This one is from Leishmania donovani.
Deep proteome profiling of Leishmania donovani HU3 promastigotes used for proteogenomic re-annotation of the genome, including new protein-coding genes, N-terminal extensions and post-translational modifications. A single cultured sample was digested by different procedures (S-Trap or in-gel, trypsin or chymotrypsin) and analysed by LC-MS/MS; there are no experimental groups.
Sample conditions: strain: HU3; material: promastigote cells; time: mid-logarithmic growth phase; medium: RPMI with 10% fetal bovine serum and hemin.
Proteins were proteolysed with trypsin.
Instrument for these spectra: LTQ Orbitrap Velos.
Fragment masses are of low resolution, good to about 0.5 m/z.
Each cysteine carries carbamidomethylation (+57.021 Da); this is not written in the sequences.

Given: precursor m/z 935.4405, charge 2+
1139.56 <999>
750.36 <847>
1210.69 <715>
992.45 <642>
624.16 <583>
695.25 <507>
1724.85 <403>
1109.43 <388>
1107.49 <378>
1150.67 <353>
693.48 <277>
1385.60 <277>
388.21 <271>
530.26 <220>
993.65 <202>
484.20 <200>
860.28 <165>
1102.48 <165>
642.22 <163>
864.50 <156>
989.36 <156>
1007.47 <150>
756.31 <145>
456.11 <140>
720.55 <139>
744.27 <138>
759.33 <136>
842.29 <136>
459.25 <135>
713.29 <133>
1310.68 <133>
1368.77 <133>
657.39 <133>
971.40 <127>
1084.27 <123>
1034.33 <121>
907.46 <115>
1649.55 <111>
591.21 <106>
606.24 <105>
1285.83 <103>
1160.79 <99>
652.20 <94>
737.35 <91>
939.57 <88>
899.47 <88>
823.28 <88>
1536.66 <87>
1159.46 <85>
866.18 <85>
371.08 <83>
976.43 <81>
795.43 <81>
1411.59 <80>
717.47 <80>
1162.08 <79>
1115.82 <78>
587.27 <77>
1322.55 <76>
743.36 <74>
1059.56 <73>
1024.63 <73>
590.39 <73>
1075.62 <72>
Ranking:
- EPDCGTAFELGYAAALGK - very high, 99%
Modified residues: only the fixed ones
Calculated mass: 1868.8615 Da
Precursor mass error: +2.7 ppm
Cleavages seen: 10 of 17
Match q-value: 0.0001
Precursor neutral mass: 1868.866 Da
Residues the ladder does not order: E1-C4, G5-T6, A15-K18
Peak identities: [(388.21, "y4+"), (459.25, "y5+"), (484.20, "b4-H2O+"), (530.26, "y6+"), (606.24, "y12++"), (642.22, "b6-H2O+"), (693.48, "y7+"), (713.29, "b7-H2O+"), (750.36, "y8+"), (860.28, "b8-H2O+"), (989.36, "b9-H2O+"), (992.45, "y10+"), (993.65, "y10+ isotope"), (1007.47, "b9+"), (1102.48, "b10-H2O+"), (1139.56, "y11+"), (1159.46, "b11-H2O+"), (1210.69, "y12+"), (1322.55, "b12-H2O+"), (1368.77, "y14+"), (1411.59, "b13+")]